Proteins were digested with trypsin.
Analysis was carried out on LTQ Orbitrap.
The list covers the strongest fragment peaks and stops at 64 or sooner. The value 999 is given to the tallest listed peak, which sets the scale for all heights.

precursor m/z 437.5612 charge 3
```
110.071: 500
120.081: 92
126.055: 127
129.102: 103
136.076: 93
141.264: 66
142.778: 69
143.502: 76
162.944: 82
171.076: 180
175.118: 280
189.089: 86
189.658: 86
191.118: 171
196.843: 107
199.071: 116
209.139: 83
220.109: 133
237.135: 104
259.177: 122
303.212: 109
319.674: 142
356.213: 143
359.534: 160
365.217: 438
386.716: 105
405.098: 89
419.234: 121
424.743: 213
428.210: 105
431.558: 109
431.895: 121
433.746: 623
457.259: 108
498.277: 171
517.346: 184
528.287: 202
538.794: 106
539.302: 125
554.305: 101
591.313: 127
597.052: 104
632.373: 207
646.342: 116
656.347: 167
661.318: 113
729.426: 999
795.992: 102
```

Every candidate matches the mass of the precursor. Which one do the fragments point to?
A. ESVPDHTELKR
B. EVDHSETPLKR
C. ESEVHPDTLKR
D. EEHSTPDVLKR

C, ESEVHPDTLKR. Tally of matched b and y ions: 4 for A, 3 for B, 9 for C and 3 for D.

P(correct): 99%
Interpreted peaks: imm(H) (110.071), y1 (175.118), a2 (189.089), b2-H2O (199.071), internal VH-CO (209.139), internal VH (237.135), y4++ (259.177), y2 (303.212), y6-H2O++ (356.213), y6++ (365.217), y7-H2O++ (424.743), prec-H2O+++ (431.558), prec-H2O+++ M+1 (431.895), y7++ (433.746), y4 (517.346), y9-H2O++ (538.794), y10++ (591.313), y5 (632.373), y6 (729.426)